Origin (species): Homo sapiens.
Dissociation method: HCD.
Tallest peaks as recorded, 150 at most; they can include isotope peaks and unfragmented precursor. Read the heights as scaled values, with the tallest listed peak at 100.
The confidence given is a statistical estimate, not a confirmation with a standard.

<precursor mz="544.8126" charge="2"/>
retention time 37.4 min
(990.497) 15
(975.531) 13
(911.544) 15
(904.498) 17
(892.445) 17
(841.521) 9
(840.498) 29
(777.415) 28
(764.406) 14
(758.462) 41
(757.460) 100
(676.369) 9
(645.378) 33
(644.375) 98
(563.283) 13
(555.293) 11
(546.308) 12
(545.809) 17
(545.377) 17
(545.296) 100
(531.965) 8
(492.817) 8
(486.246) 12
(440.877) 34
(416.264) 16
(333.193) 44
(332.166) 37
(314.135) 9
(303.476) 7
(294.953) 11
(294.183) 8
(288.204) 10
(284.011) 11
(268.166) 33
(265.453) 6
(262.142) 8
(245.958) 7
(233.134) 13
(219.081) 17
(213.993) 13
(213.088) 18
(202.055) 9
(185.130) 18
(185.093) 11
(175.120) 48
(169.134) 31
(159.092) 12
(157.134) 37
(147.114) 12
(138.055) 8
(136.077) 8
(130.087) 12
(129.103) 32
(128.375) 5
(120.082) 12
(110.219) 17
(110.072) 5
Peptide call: IAM[Oxidation]LVEQLR (very high)
Chemical formula: C47H85N13O14S
Theoretical neutral mass: 1087.6060 Da
Error: +4.3 ppm
Bond coverage: 7 of 8
Protein: EF-hand and coiled-coil domain-containing protein 1 (EFCC1, Q9HA90)
Protein positions: 460-468
Residues the ladder does not order: V5-E6
What each peak is: 757.460 -> y6 | 644.375 -> y5 | 175.120 -> y1 | 758.462 -> y6 M+1 | 332.166 -> b3 | 157.134 -> a2 | 268.166 -> b3-CH4SO | 645.378 -> y5 M+1 | 840.498 -> y7-CH4SO | 185.130 -> b2 | 904.498 -> y7 | 416.264 -> y3 | 975.531 -> y8 | 288.204 -> y2